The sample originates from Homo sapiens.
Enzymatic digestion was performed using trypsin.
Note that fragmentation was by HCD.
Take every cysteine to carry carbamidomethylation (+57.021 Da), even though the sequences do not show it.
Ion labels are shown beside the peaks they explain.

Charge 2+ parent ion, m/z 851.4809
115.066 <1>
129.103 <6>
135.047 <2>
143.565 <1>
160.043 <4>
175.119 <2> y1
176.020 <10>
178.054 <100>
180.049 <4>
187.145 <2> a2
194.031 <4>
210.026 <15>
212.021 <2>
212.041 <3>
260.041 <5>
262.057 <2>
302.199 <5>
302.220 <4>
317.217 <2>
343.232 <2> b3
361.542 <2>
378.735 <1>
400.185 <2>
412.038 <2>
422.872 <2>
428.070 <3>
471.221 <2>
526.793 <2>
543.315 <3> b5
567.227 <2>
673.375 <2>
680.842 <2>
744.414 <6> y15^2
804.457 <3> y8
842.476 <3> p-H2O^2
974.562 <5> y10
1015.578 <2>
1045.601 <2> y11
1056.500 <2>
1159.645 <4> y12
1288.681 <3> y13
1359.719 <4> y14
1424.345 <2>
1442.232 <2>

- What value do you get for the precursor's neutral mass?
  1700.947 Da. Working: subtract the proton mass 1.00728 from the m/z, then multiply by 2.

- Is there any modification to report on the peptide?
  Negative.

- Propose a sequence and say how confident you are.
  TLKAENAGLSSTAGLLR
Reliability: 99%

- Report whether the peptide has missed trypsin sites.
  Yes: after K3 (1 in all).

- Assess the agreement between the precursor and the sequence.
  theoretical_mz=851.4783; error=+3.0 ppm.

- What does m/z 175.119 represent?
  At m/z 175.119 the ion is y1, which denotes the last residue (R), charge 1+.